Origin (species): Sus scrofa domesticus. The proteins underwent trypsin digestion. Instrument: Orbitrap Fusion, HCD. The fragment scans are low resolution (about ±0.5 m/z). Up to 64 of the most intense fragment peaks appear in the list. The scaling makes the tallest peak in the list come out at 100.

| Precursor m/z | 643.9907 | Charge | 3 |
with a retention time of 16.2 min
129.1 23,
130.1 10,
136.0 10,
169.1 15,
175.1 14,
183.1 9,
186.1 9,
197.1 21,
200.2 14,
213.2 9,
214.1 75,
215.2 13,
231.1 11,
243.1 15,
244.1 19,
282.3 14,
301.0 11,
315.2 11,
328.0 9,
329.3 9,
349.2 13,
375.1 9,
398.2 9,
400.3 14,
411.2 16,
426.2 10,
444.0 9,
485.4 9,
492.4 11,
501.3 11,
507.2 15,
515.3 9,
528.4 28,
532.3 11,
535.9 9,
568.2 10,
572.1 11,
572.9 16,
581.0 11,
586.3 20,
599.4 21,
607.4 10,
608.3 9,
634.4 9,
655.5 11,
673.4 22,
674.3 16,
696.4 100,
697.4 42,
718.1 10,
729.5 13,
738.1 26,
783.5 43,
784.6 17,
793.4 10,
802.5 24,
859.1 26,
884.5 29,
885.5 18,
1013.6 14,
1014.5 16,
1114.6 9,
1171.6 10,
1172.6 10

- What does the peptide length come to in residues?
  The peptide has 19 residues.

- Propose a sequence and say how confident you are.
  VNLEESSGTETSPAGARPK
Confidence: 99%

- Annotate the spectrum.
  [(129.1, "y1-H2O"), (186.1, "a2"), (197.1, "b2-NH3"), (214.1, "b2"), (244.1, "y2"), (400.3, "y3"), (528.4, "y5"), (586.3, "y12++"), (599.4, "y6"), (673.4, "y14++"), (696.4, "y7"), (697.4, "y7 isotope"), (738.1, "y15++"), (783.5, "y8"), (784.6, "y8 isotope"), (802.5, "y16++"), (859.1, "y17++"), (884.5, "y9"), (885.5, "y9 isotope"), (1013.6, "y10"), (1114.6, "y11"), (1171.6, "y12")]